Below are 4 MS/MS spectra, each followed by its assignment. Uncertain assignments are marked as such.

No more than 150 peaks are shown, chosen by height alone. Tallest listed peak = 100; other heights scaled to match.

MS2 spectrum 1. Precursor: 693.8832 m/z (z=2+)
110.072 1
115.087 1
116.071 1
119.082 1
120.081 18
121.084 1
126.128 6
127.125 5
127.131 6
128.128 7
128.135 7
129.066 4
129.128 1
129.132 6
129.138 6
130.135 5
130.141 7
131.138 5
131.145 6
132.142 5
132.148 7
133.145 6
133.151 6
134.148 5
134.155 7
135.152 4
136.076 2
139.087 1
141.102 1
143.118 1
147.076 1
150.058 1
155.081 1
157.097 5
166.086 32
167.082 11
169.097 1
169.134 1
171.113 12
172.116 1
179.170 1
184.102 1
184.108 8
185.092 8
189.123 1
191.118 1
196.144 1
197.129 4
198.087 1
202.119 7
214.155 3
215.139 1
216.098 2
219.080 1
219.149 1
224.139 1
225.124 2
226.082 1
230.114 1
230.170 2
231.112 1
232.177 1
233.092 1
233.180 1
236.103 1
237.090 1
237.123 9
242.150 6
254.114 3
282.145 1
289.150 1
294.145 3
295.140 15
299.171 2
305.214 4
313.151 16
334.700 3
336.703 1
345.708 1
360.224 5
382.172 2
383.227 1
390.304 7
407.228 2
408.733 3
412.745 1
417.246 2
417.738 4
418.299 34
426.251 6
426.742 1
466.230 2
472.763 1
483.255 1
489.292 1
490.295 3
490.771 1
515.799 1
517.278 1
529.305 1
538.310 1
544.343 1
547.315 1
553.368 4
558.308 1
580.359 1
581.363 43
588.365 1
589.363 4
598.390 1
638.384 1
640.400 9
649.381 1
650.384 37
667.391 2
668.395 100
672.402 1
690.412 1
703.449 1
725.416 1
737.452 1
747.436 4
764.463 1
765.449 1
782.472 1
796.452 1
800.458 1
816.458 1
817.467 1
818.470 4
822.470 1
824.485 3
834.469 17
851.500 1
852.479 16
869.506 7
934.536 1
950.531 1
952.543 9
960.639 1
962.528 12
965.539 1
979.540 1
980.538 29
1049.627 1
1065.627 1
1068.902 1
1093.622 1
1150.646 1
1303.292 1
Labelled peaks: 166.09 y1, 237.12 y2, 294.15 y3, 407.23 y4, 418.30 b1, 581.36 b2, 668.40 b3, 765.45 b4, 852.48 b5, 980.54 b6, 1093.62 b7, 1150.65 b8, 650.38 b3-18, 747.44 b4-18, 834.47 b5-18, 962.53 b6-18, 390.30 a1, 553.37 a2, 640.40 a3, 737.45 a4, 824.49 a5, 952.54 a6, 1065.63 a7, 129.07 internal GA, 143.12 internal IG-28, 157.10 internal SP-28, 167.08 internal SP-18, 171.11 internal IG, 185.09 internal SP, 198.09 internal SQ-18, 214.16 internal QI-28, 216.10 internal SQ, 242.15 internal QI, 295.14 internal PSQ-18, 299.17 internal QIG, 313.15 internal PSQ, 483.26 internal PSQIG, 120.08 imm F, 136.08 imm Y, 305.21 intact tag, 126.13 reporter ion, 127.13 reporter ion, 127.13 reporter ion, 128.13 reporter ion, 128.14 reporter ion, 129.13 reporter ion, 129.13 reporter ion, 129.14 reporter ion, 130.14 reporter ion, 130.14 reporter ion, 131.14 reporter ion, 131.15 reporter ion, 132.14 reporter ion, 132.15 reporter ion, 133.15 reporter ion, 133.15 reporter ion, 134.15 reporter ion, 134.16 reporter ion, 135.15 reporter ion, 121.08 imm F M+1, 172.12 internal IG M+1
Top candidate: [TMTpro]-LYSPSQIGAF
P(correct): 0.99
Other contenders: nothing close
Theoretical neutral mass: 1385.7516 Da | Error: +0.2 ppm | Protein match: Stress-70 protein, mitochondrial (HSPA9, P38646) | Location: 160-169

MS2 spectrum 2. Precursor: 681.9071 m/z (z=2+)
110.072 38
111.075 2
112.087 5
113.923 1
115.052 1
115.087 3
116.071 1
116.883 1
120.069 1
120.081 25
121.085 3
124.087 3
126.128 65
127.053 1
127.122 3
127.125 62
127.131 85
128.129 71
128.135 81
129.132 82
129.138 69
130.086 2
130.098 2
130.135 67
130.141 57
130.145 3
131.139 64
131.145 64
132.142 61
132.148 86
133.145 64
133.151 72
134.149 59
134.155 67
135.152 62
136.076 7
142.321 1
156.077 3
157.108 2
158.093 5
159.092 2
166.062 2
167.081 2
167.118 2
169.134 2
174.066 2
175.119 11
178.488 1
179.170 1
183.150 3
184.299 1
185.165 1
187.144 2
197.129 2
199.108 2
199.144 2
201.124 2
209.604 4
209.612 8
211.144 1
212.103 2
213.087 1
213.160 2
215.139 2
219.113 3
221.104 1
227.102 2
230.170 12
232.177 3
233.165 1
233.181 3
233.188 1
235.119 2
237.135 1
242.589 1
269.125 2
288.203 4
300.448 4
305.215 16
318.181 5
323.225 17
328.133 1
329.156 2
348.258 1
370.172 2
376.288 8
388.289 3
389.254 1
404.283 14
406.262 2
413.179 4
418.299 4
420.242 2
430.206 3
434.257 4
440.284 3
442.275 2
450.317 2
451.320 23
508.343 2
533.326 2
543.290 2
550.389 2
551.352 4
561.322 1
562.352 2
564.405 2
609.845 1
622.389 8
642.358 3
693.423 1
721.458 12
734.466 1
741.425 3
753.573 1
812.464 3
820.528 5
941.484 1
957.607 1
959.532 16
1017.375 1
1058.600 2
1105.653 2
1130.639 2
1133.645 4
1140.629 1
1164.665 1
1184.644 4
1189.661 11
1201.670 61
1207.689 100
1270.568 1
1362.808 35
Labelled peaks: 175.12 y1, 329.16 y3, 430.21 y4, 543.29 y5, 642.36 y6, 741.43 y7, 812.46 y8, 959.53 y9, 404.28 b1, 551.35 b2, 622.39 b3, 721.46 b4, 820.53 b5, 157.11 y1-18, 158.09 y1-17, 413.18 y4-17, 376.29 a1, 1362.81 precursor, 318.18 internal FAV, 112.09 imm R-17, 120.08 imm F, 305.22 intact tag, 126.13 reporter ion, 127.12 reporter ion, 127.13 reporter ion, 127.13 reporter ion, 128.13 reporter ion, 128.14 reporter ion, 129.13 reporter ion, 129.14 reporter ion, 130.14 reporter ion, 130.14 reporter ion, 130.15 reporter ion, 131.14 reporter ion, 131.15 reporter ion, 132.14 reporter ion, 132.15 reporter ion, 133.15 reporter ion, 133.15 reporter ion, 134.15 reporter ion, 134.16 reporter ion, 135.15 reporter ion, 121.09 imm F M+1
Top candidate: [TMTpro]-VFAVVITD[Dehydrated]GR
P(correct): 0.80
Other contenders: [TMTpro]-VFAVVIT[Dehydrated]DGR (0.05)
Localization is not certain.
Protein match: Collagen alpha-2(VI) chain (COL6A2, P12110) | Location: 725-734

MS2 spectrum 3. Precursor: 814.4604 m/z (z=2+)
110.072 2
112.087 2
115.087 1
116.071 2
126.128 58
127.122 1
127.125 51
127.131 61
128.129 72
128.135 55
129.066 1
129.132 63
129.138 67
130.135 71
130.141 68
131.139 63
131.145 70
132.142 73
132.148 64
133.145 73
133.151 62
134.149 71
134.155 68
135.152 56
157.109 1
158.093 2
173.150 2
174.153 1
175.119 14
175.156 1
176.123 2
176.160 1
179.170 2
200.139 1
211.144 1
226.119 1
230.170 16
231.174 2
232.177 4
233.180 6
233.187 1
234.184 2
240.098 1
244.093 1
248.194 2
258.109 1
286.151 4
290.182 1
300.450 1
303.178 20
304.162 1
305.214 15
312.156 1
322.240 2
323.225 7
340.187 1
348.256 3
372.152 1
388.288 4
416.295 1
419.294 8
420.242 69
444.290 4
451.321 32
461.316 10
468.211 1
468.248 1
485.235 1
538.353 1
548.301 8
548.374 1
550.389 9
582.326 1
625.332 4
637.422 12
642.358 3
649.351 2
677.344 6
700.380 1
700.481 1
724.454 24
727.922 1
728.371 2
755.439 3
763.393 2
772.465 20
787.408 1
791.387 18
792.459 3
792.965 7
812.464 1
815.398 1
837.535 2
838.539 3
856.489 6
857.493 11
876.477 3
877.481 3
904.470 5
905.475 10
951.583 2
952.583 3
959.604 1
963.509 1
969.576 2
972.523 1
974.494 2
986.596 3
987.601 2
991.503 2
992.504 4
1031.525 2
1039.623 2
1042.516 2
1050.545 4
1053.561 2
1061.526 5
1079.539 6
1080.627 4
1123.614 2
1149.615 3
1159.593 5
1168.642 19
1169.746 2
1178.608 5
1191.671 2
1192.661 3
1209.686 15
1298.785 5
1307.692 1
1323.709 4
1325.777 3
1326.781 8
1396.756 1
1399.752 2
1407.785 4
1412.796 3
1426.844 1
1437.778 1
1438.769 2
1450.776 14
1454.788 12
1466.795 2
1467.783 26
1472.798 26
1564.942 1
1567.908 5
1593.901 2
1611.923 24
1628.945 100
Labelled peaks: 451.32 y1, 550.39 y2, 637.42 y3, 724.45 y4, 837.54 y5, 951.58 y6, 1080.63 y7, 420.24 b1, 548.30 b2, 677.34 b3, 791.39 b4, 904.47 b5, 991.50 b6, 1159.59 b8-18, 649.35 a3, 763.39 a4, 876.48 a5, 963.51 a6, 372.15 internal QEN, 485.24 internal QENI, 305.21 intact tag, 126.13 reporter ion, 127.12 reporter ion, 127.13 reporter ion, 127.13 reporter ion, 128.13 reporter ion, 128.14 reporter ion, 129.13 reporter ion, 129.14 reporter ion, 130.14 reporter ion, 130.14 reporter ion, 131.14 reporter ion, 131.15 reporter ion, 132.14 reporter ion, 132.15 reporter ion, 133.15 reporter ion, 133.15 reporter ion, 134.15 reporter ion, 134.16 reporter ion, 135.15 reporter ion, 877.48 a5 M+1
Top candidate: [TMTpro]-N[Deamidated]QENISSVK[TMTpro]
P(correct): 0.98
Other contenders: nothing close
Theoretical neutral mass: 1626.9074 Da | Error: -0.7 ppm | Protein match: Nebulette (NEBL, O76041) | Location: 741-749

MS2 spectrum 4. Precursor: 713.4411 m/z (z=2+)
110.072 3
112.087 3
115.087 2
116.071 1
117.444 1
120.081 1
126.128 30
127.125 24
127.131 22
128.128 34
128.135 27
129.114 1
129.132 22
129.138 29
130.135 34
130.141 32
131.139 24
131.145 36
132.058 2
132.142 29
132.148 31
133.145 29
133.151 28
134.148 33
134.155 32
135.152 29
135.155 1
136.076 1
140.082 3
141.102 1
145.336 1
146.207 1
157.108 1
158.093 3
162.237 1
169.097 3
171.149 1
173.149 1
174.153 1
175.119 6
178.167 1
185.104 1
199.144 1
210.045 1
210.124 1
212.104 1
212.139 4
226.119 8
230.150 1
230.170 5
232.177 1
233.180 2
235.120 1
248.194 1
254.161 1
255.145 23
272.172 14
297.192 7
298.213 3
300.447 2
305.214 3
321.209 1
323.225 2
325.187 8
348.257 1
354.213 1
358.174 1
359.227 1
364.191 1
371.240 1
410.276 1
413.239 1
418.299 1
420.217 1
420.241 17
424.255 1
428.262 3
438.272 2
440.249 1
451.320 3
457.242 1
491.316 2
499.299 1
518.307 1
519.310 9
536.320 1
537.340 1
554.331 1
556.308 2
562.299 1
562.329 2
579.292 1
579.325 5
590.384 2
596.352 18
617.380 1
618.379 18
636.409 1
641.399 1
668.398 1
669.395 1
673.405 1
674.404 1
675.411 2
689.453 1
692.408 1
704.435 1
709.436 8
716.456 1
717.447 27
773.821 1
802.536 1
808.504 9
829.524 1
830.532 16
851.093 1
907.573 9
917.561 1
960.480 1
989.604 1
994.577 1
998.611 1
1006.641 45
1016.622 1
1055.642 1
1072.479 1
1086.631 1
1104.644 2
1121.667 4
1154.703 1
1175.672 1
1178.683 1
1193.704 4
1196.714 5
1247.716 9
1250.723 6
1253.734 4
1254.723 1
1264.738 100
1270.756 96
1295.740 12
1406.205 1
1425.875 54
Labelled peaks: 175.12 y1, 272.17 y2, 371.24 y3, 428.26 y4, 499.30 y5, 596.35 y6, 709.44 y7, 808.50 y8, 907.57 y9, 1006.64 y10, 420.24 b1, 519.31 b2, 618.38 b3, 717.45 b4, 830.53 b5, 1055.64 b8, 1154.70 b9, 157.11 y1-18, 158.09 y1-17, 254.16 y2-18, 255.15 y2-17, 354.21 y3-17, 579.33 y6-17, 692.41 y7-17, 491.32 a2, 590.38 a3, 689.45 a4, 802.54 a5, 704.44 precursor-18(2+), 1425.88 precursor, 226.12 internal PAG, 298.21 internal VVV, 325.19 internal PAGV, 112.09 imm R-17, 129.11 imm R, 305.21 intact tag, 126.13 reporter ion, 127.13 reporter ion, 127.13 reporter ion, 128.13 reporter ion, 128.14 reporter ion, 129.13 reporter ion, 129.14 reporter ion, 130.14 reporter ion, 130.14 reporter ion, 131.14 reporter ion, 131.15 reporter ion, 132.14 reporter ion, 132.15 reporter ion, 133.15 reporter ion, 133.15 reporter ion, 134.15 reporter ion, 134.16 reporter ion, 135.15 reporter ion, 135.16 reporter ion
Top candidate: [TMTpro]-DVVVIPAGVPR
P(correct): 0.99
Other contenders: nothing close
Theoretical neutral mass: 1424.8676 Da | Error: +0.0 ppm | Protein match: Malate dehydrogenase, mitochondrial (MDH2, P40926) | Location: 94-104

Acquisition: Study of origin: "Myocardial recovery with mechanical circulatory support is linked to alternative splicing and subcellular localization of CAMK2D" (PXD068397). This sample is of Homo sapiens origin. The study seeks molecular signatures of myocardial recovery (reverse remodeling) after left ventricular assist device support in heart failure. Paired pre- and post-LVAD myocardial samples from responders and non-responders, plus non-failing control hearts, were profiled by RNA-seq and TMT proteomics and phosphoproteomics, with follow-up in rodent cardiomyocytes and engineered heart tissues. The digestion used trypsin. Mass spectrometer used: Q Exactive HF-X. Processing: isotope clusters collapsed and converted to charge 1; other peaks left as measured.